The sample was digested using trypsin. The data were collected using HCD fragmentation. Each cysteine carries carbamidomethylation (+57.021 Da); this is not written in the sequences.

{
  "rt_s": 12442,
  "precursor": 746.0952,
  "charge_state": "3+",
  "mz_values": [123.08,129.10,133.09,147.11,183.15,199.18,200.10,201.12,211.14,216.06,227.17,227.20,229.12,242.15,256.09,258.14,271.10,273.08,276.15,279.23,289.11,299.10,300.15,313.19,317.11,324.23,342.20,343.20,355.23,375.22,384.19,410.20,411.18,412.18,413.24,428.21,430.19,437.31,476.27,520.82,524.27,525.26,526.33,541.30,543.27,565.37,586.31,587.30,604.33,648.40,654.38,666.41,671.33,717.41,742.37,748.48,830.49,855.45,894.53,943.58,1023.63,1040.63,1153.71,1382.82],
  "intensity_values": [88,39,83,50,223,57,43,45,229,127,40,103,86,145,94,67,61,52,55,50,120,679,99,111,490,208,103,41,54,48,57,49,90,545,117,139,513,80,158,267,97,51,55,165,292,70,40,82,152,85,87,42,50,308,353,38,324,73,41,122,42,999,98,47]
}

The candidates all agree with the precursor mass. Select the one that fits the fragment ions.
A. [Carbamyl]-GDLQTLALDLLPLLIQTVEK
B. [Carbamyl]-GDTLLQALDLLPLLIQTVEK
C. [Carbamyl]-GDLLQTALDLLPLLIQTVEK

Select B ([Carbamyl]-GDTLLQALDLLPLLIQTVEK).

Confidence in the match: almost certain, 99%
Matched peaks: y1-H2O = 129.10, y1 = 147.11, LP-CO internal = 183.15, LL-CO internal = 199.18, QA internal = 200.10, TV internal = 201.12, LP internal = 211.14, b2 = 216.06, LL internal = 227.17, LD internal = 229.12, LQ internal = 242.15, y2-H2O = 258.14, y2 = 276.15, a3 = 289.11, b3-H2O = 299.10, ALD internal = 300.15, LQA internal = 313.19, b3 = 317.11, LLP internal = 324.23, LDL internal = 342.20, IQT internal = 343.20, LLQ internal = 355.23, y3 = 375.22, b4-H2O = 412.18, ALDL internal = 413.24, QALD internal = 428.21, b4 = 430.19, LLPL internal = 437.31, y4 = 476.27, y9^2 = 520.82, b5-H2O = 525.26, b5 = 543.27, PLLIQ internal = 565.37, y5-H2O = 586.31, y5-NH3 = 587.30, y5 = 604.33, PLLIQT internal = 666.41, b6 = 671.33, y6 = 717.41, b7 = 742.37, y7 = 830.49, b8 = 855.45, y8 = 943.58, y9 = 1040.63, y10 = 1153.71